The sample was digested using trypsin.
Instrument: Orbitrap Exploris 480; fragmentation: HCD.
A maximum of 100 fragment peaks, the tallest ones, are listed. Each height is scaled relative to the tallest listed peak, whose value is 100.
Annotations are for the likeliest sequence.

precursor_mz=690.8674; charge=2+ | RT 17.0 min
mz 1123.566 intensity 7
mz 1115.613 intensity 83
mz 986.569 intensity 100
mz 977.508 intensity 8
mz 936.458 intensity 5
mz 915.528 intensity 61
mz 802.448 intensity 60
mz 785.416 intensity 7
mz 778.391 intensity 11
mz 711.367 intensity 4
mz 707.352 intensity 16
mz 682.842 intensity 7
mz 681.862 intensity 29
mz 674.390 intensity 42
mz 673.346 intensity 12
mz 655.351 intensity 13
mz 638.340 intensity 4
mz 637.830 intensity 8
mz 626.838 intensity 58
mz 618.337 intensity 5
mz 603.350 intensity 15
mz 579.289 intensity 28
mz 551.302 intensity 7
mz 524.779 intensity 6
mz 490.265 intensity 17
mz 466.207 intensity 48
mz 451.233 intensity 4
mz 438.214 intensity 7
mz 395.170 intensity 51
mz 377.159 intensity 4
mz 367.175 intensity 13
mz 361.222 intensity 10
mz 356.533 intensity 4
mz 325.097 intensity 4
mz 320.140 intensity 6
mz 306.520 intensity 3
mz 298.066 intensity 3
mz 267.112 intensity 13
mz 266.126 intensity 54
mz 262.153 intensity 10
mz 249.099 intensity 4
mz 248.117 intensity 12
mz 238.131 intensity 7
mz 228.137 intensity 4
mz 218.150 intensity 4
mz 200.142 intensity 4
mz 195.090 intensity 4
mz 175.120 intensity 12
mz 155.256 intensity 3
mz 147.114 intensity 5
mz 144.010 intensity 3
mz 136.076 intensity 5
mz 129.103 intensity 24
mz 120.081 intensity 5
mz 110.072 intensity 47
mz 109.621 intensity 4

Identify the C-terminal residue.
R, that is, arginine.

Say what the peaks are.
immonium H at 110.072, y1 at 175.120, GH internal at 195.090, a3 at 238.131, b3-18 at 248.117, HE-18 internal at 249.099, y2 at 262.153, b3 at 266.126, HE internal at 267.112, y3 at 361.222, a4 at 367.175, b4-18 at 377.159, b4 at 395.170, a5 at 438.214, HEAL internal at 451.233, b5 at 466.207, y4 at 490.265, b6 at 579.289, y5 at 603.350, y11^2 at 626.838, y12^2 at 655.351, y6 at 674.390, parent-18^2 at 681.862, b7 at 707.352, b8 at 778.391, y7-17 at 785.416, y7 at 802.448, y8 at 915.528, y9 at 986.569, y10 at 1115.613

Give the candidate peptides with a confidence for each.
AGHEALQALEVSR (confidence 0.99)

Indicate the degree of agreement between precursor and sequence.
m/z calculated: 690.8651. Resulting error: +3.3 ppm.